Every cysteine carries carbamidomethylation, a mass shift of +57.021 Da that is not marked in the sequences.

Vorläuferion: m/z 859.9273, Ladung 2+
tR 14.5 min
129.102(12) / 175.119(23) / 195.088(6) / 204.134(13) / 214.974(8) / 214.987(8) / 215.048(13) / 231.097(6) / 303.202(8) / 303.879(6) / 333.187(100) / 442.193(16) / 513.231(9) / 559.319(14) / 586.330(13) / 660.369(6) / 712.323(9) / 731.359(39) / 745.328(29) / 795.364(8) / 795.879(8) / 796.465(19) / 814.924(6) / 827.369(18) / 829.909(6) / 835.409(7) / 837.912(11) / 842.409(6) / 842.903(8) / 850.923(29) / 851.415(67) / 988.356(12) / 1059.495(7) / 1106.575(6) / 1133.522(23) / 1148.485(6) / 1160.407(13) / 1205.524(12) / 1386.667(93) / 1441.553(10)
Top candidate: KETARPSCEIVDGTR (prob. 0.90)
Mods: only the fixed ones; Matched intensity: 58%; Bond coverage: 6 of 14; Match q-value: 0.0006; Source protein: Golgi-specific brefeldin A-resistance guanine nucleotide exchange factor 1 (GBF1, Q92538); Order not fixed by the main ion series: T3-R5, P6-E9, I10-D12, G13-T14
What each peak is: 175.12 -> y(1); 333.19 -> y(3); 660.37 -> y(6); 1133.52 -> y(10); 731.36 -> y(13)++; 795.88 -> y(14)++; 586.33 -> b(5); 1059.50 -> b(9); 1386.67 -> b(12); 850.92 -> precursor-H2O++; 851.42 -> precursor-NH3++; 231.10 -> int. ET

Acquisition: The analysed material came from Homo sapiens. Recorded for this sample: material: right atrium biopsy; clinical group: mitral valve regurgitation; fraction: 3. The proteins underwent trypsin digestion. Spectra from Q Exactive, fragmentation method HCD.